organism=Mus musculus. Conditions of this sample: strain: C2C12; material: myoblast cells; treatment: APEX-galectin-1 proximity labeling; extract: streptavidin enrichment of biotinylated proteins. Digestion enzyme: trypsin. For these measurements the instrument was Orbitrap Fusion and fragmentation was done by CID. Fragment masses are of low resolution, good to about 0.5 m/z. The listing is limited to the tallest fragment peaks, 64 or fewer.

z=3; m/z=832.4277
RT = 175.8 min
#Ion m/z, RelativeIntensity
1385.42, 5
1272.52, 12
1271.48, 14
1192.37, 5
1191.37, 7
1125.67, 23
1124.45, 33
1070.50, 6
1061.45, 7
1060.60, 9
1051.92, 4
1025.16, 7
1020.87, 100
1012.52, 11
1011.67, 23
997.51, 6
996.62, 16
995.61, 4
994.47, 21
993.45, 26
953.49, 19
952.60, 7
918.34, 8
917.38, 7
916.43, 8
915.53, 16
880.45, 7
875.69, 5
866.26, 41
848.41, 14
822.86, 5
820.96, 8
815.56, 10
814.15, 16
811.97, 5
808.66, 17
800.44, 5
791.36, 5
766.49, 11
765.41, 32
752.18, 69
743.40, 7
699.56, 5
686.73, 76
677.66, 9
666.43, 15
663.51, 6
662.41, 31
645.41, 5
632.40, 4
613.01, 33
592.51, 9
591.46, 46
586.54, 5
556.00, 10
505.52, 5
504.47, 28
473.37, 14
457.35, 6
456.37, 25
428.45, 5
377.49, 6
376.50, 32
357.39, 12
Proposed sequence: VEQVPIVDIMFNDFGEASQK[+229.1629] (0.99)
PTMs: a TMT 6/10/11-plex tag on K20; Chemical formula: C109[13C]4H176N25[15N]O35S; Precursor error: -0.2 ppm; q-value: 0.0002; Protein: Collagen alpha-1(V) chain (Col5a1, O88207); Organism: Mus musculus; Measured neutral mass: 2494.261 Da
Assignments: 357.39 is b3, 376.50 is y1, 377.49 is y1 iso1, 456.37 is b4, 457.35 is b4 iso1, 504.47 is y2, 505.52 is y2 iso1, 556.00 is y8++, 591.46 is y3, 592.51 is y3 iso1, 613.01 is y9++, 645.41 is y4-NH3, 662.41 is y4, 663.51 is y4 iso1, 666.43 is b6, 686.73 is y10++, 752.18 is y11++, 765.41 is b7, 766.49 is b7 iso1, 791.36 is y5, 808.66 is y12++, 815.56 is b14-H2O++, 848.41 is y6, 866.26 is y13++, 880.45 is b8, 915.53 is y14++, 993.45 is b9, 996.62 is b18++, 1011.67 is y16-H2O++, 1020.87 is y16++, 1060.60 is b19++, 1124.45 is b10, 1271.48 is b11, 1272.52 is b11 iso1